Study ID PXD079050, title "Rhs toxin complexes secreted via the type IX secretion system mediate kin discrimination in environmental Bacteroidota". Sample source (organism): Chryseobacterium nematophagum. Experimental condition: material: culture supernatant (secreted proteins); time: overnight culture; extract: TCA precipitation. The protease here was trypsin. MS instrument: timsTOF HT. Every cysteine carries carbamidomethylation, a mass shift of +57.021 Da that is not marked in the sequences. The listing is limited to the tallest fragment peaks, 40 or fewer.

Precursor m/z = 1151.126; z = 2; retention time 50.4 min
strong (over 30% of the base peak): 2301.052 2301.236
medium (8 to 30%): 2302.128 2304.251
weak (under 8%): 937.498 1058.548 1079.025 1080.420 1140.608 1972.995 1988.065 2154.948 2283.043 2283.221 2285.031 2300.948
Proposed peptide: EIAPLKQADDAIVIDNTFLSK, 0.60
Precursor neutral mass: 2300.237 Da
Interpreted peaks: 937.50 y(8)+ | 1988.07 y(18)+ | 2301.24 precursor+